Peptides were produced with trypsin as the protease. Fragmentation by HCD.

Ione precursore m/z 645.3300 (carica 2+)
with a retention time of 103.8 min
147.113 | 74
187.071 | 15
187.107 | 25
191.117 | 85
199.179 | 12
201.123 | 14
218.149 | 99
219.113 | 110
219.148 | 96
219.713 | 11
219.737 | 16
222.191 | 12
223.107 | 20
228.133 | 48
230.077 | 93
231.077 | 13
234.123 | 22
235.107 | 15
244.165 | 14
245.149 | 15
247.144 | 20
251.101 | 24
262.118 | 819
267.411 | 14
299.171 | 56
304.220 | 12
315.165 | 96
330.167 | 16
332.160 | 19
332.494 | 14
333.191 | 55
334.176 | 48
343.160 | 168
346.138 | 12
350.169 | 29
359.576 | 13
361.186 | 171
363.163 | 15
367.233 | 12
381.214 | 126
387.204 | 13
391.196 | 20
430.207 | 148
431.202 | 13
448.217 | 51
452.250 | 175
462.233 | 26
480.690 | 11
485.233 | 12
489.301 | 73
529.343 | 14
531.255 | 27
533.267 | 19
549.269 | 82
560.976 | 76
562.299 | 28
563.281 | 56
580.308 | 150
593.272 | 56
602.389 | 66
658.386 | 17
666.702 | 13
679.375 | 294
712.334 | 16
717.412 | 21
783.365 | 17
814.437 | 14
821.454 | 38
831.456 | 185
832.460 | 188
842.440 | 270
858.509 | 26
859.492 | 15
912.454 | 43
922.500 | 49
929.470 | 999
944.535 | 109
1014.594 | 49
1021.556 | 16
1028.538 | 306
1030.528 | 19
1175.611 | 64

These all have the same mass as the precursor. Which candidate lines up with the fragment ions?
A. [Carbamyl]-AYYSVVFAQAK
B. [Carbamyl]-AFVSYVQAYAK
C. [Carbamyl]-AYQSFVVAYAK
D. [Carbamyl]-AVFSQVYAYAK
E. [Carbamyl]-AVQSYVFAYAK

Choice B, [Carbamyl]-AFVSYVQAYAK. Matched b and y fragment ions: 3 for A, 13 for B, 5 for C, 9 for D and 5 for E.

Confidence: secure
Assigned peaks:
y8: 929.470
b2: 262.118
y9: 1028.538
y6: 679.375
y7: 842.440
y4: 452.250
b3: 361.186
y5: 580.308
b4-H2O: 430.207
y3: 381.214
y2: 218.149
int FV-CO: 219.148
y1: 147.113
y10: 1175.611
int VQA: 299.171
b5-H2O: 593.272
y5-NH3: 563.281
a3: 333.191
b4: 448.217
int FVS: 334.176
int VQ: 228.133
int VSY: 350.169
int YVQA: 462.233
int VS: 187.107
int SY: 251.101
a2: 234.123
int SY-CO: 223.107
int YVQ: 391.196
int FV: 247.144
int VSY-H2O: 332.160
int AY: 235.107
int QAY: 363.163
y2-NH3: 201.123